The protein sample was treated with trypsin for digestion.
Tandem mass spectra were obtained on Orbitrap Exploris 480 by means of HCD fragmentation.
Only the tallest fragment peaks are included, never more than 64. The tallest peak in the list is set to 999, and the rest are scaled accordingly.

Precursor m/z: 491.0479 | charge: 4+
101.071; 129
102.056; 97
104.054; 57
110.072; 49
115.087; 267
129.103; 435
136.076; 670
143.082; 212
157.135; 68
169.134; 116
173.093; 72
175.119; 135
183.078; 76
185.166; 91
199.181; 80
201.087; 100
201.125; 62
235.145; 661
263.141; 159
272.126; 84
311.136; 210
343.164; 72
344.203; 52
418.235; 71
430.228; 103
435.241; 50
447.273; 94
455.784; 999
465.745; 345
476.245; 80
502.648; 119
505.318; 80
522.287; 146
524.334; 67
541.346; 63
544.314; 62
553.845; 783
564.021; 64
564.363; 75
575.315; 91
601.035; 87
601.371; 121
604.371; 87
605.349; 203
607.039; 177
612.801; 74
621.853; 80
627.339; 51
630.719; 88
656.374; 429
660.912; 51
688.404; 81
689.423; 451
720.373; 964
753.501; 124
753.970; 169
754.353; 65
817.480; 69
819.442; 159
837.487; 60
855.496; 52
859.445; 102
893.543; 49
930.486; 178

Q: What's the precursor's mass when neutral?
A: That works out to 1960.162 Da: (m/z − 1.00728) × 4.

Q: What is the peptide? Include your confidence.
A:
1. AAEAIKGLTPVPIRGQIAR | very strong

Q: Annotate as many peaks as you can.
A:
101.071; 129 [imm. Q]
102.056; 97 [imm. E]
104.054; 57 [unknown]
110.072; 49 [unknown]
115.087; 267 [a2]
129.103; 435 [unknown]
136.076; 670 [unknown]
143.082; 212 [b2]
157.135; 68 [unknown]
169.134; 116 [unknown]
173.093; 72 [unknown]
175.119; 135 [y1]
183.078; 76 [unknown]
185.166; 91 [unknown]
199.181; 80 [unknown]
201.087; 100 [unknown]
201.125; 62 [unknown]
235.145; 661 [unknown]
263.141; 159 [unknown]
272.126; 84 [b3]
311.136; 210 [unknown]
343.164; 72 [b4]
344.203; 52 [unknown]
418.235; 71 [unknown]
430.228; 103 [unknown]
435.241; 50 [unknown]
447.273; 94 [y8-NH3++]
455.784; 999 [y8++]
465.745; 345 [unknown]
476.245; 80 [unknown]
502.648; 119 [y14+++]
505.318; 80 [y9++]
522.287; 146 [unknown]
524.334; 67 [unknown]
541.346; 63 [unknown]
544.314; 62 [unknown]
553.845; 783 [y10++]
564.021; 64 [y16+++]
564.363; 75 [unknown]
575.315; 91 [unknown]
601.035; 87 [unknown]
601.371; 121 [unknown]
604.371; 87 [y11++]
605.349; 203 [unknown]
607.039; 177 [y17+++]
612.801; 74 [unknown]
621.853; 80 [unknown]
627.339; 51 [unknown]
630.719; 88 [y18+++]
656.374; 429 [unknown]
660.912; 51 [y12++]
688.404; 81 [unknown]
689.423; 451 [y13++]
720.373; 964 [unknown]
753.501; 124 [unknown]
753.970; 169 [unknown]
754.353; 65 [unknown]
817.480; 69 [unknown]
819.442; 159 [unknown]
837.487; 60 [b9-H2O]
855.496; 52 [b9]
859.445; 102 [unknown]
893.543; 49 [y8-NH3]
930.486; 178 [unknown]

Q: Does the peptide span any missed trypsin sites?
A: The enzyme failed to cut after K6 and R14, giving a count of 2.

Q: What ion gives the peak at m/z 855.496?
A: m/z 855.496 is b9: the first 9 residues (AAEAIKGLT), charge 1+.

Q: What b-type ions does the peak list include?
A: b2, b3, b4 and b9.